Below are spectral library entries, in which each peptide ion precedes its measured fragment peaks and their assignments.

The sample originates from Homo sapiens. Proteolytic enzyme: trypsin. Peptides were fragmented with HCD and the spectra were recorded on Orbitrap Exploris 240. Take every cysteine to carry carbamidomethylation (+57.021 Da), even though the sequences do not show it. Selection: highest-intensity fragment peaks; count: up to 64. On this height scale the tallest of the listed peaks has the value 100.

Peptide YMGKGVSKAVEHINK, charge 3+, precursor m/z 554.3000
102.055	7	E immonium
104.053	9	M immonium
110.071	30	H immonium
114.568	5	?
120.081	26	?
129.102	100	y1-H2O
130.086	18	y1-NH3
136.075	100	Y immonium
143.118	6	?
147.112	32	y1
148.865	6	?
152.058	5	?
157.097	7	?
162.737	7	?
162.749	8	?
165.102	9	?
169.096	6	?
173.128	11	?
175.119	25	?
186.123	23	?
199.180	8	?
201.123	11	?
216.135	10	?
219.112	84	?
226.117	14	?
251.069	7	?
261.156	32	y2
267.115	58	a2
272.168	6	?
275.047	11	?
289.044	11	?
295.110	11	b2
303.214	11	?
342.213	7	internal GKGV
365.149	5	?
374.236	7	y3
376.251	7	?
385.254	13	?
405.723	6	y7²⁺
413.812	6	?
447.749	6	?
456.713	8	?
461.746	7	b9²⁺
498.337	8	?
509.239	7	?
515.280	7	?
552.001	7	?
591.331	15	y11²⁺
610.367	6	?
621.826	6	?
630.330	7	?
637.278	14	?
640.340	8	y5
652.335	7	?
683.887	25	y13²⁺
684.401	28	?
725.349	9	?
743.879	12	?
749.415	11	y14²⁺
749.914	11	y14²⁺ iso1
769.505	12	?
810.440	23	y7
1025.561	7	y9
1617.551	7	?
Assignment confidence: 99%

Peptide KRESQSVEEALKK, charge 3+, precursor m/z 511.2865
102.055	13	E immonium
110.072	8	?
129.102	100	y1-H2O
130.086	14	y1-NH3
136.076	15	?
147.113	18	y1
149.023	27	?
157.060	6	?
158.092	6	?
171.112	5	?
173.129	12	?
175.119	22	?
198.123	5	?
199.108	4	?
201.124	8	?
203.066	5	?
205.086	7	?
209.092	7	?
216.135	5	?
226.118	10	?
234.144	8	?
240.135	6	?
242.186	5	?
244.165	6	?
275.208	8	y2
276.167	5	?
279.158	5	?
292.662	4	?
341.171	5	?
347.227	7	?
350.176	4	b6-NH3²⁺
358.687	6	b6²⁺
385.714	5	?
394.223	6	?
400.729	8	?
401.230	9	?
402.540	5	?
417.254	11	?
425.536	5	?
436.887	4	?
437.220	4	?
438.898	22	?
459.327	9	y4
464.229	10	b8-NH3²⁺
530.341	5	?
533.763	9	?
537.261	6	b9²⁺
545.269	21	?
559.277	5	?
561.322	8	?
588.369	6	y5
601.308	5	?
609.318	11	?
612.301	7	b5-NH3
620.312	7	b11-H2O²⁺
629.326	6	b5
651.302	4	?
657.843	17	?
674.298	5	?
698.355	6	b6-H2O
717.414	15	y6
780.351	19	?
816.462	5	?
838.433	5	?
Assignment confidence: 99%

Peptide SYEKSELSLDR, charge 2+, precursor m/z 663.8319
101.071	16	?
120.081	10	?
129.102	61	?
136.063	8	?
136.076	17	Y immonium
147.113	14	?
162.791	12	?
168.077	12	?
175.119	70	y1
185.129	17	?
185.165	9	?
186.088	18	?
223.107	56	a2
240.134	34	?
249.052	45	?
251.103	18	b2
258.145	10	?
267.064	26	?
282.120	8	?
283.103	40	?
288.139	9	?
289.044	78	?
300.132	26	?
303.215	8	?
333.179	21	?
334.141	16	?
339.237	9	?
367.209	10	?
368.196	17	?
395.203	8	?
396.190	13	?
405.180	8	?
416.298	8	?
419.177	9	?
457.783	9	?
465.207	13	?
466.196	11	?
474.262	11	y8²⁺
480.244	48	?
483.217	13	?
490.263	16	y4
496.326	11	?
509.272	8	?
513.349	100	?
529.778	11	y9-H2O²⁺
595.284	17	b5
603.350	12	y5
612.422	26	?
634.371	10	?
646.362	20	?
654.875	76	?
655.370	81	?
716.359	15	?
732.382	9	y6
740.483	21	?
819.417	51	y7
827.508	57	?
914.544	91	?
947.514	13	y8
1027.626	21	?
1042.451	9	?
1059.469	27	?
1076.568	13	y9
1141.667	11	?
Assignment confidence: 99%